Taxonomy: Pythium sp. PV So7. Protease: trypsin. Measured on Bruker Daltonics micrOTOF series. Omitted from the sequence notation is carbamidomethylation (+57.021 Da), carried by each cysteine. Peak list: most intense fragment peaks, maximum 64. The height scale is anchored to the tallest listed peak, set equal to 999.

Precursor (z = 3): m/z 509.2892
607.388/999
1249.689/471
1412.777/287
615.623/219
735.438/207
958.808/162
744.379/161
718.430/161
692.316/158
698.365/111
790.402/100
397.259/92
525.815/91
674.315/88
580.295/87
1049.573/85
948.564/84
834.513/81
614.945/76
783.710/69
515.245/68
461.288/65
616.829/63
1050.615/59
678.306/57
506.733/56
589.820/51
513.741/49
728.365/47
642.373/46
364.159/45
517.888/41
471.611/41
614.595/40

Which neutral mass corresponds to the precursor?
The expression (m/z − 1.00728) × 3 evaluates to 1524.846 Da.

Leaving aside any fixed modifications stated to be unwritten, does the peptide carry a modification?
Modifications to report: none.

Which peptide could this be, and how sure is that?
1. IYAETNVQPLHLK	0.99

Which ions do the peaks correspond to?
y3 = 397.259, y10 2+ = 589.820, y5 = 607.388, y11-NH3 2+ = 616.829, b6-H2O = 674.315, b6 = 692.316, y12-NH3 2+ = 698.365, y6-NH3 = 718.430, y6 = 735.438, y7 = 834.513, y8 = 948.564, y11 = 1249.689, y12 = 1412.777

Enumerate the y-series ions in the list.
y3, y5, y6, y7, y8, y10, y11 and y12.

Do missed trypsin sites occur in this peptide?
No, none.

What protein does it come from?
Phosphotyrosine protein phosphatase I domain-containing protein (P43SY_008290, A0AAD5M7X5, Pythium insidiosum), residues 347 to 359.

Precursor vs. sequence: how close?
The calculated value is m/z 509.2840, and the resulting error is +10.3 ppm.